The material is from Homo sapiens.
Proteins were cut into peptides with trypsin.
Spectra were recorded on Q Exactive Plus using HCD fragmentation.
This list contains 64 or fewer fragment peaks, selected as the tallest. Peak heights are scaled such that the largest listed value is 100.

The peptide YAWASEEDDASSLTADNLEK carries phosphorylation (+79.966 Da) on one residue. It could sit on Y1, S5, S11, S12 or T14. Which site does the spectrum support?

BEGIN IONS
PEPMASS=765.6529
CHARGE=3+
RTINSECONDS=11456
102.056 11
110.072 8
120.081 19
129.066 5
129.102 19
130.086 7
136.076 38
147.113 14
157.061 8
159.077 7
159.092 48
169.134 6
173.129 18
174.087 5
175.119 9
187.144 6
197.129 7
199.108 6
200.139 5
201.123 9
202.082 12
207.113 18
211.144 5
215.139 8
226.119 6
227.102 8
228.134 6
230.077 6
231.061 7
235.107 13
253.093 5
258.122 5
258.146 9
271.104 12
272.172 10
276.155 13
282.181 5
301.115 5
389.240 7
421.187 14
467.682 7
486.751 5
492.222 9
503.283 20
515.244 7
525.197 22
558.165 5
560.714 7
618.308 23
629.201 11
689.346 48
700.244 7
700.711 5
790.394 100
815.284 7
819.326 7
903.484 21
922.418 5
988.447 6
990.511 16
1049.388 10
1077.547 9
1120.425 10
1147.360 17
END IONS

It is on S5, making the peptide YAWAS(ph)EEDDASSLTADNLEK. S5 accounts for b2 at 235.107, b3 at 421.187 and b4 at 492.222, which Y1 cannot do. The site that agrees with y10 at 1077.547 and b9 at 1147.360 is S5 and not S11. Checked against y9 at 990.511, y10 at 1077.547 and b9 at 1147.360: S5 fits, no fit for S12.

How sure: almost certain
Ion assignments: 102.056 E immonium; 129.102 y1-H2O; 130.086 y1-NH3; 136.076 Y immonium; 147.113 y1; 159.077 AS internal; 159.092 W immonium; 173.129 SL-CO internal; 187.144 LT-CO internal; 197.129 LT-H2O internal; 200.139 NL-CO internal; 201.123 SL internal; 202.082 DN-CO internal; 207.113 a2; 215.139 LT internal; 228.134 NL internal; 230.077 DN internal; 231.061 DD internal; 235.107 b2; 258.122 AW internal; 258.146 y2-H2O; 276.155 y2; 301.115 ADN internal; 389.240 y3; 421.187 b3; 486.751 y9-H2O 2+; 492.222 b4; 503.283 y4; 618.308 y5; 689.346 y6; 790.394 y7; 819.326 b7-H3PO4; 903.484 y8; 990.511 y9; 1049.388 b9-H3PO4; 1077.547 y10; 1120.425 b10-H3PO4; 1147.360 b9